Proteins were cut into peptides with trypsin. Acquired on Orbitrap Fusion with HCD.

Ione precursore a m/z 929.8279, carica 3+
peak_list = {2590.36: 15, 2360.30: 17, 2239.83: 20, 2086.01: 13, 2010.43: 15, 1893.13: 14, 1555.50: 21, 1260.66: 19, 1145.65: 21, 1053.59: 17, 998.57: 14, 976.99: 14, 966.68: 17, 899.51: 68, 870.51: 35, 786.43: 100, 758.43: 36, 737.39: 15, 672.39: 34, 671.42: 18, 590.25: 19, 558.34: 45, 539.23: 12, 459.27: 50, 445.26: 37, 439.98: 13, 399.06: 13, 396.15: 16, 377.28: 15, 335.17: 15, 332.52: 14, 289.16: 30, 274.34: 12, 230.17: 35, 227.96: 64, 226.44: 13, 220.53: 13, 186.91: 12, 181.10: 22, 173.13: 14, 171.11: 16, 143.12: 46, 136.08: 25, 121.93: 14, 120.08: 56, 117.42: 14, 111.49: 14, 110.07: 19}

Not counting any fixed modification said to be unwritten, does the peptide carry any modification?
Yes, the following: a TMT 6/10/11-plex tag on the N-terminus.

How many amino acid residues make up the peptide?
A total of 24 residues.

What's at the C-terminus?
That is arginine (R).

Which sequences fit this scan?
1) [TMT6plex]-SQINNLPGPTFEDFQAQLVGIGGR: 99%

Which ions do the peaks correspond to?
* 120.08 = F immonium
* 143.12 = internal GI-CO
* 171.11 = internal GI
* 230.17 = cleaved tag
* 289.16 = y(3)
* 445.26 = b(2)
* 459.27 = y(5)
* 558.34 = b(3)
* 590.25 = internal PTFED
* 671.42 = y(7)
* 672.39 = b(4)
* 758.43 = a(5)
* 786.43 = b(5)
* 870.51 = y(9)
* 899.51 = b(6)
* 998.57 = y(10)
* 1053.59 = b(8)
* 1145.65 = y(11)
* 1260.66 = y(12)

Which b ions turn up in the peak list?
b2, b3, b4, b5, b6 and b8.

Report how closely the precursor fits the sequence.
Using the theoretical m/z of 929.8258, one obtains an error of +2.3 ppm.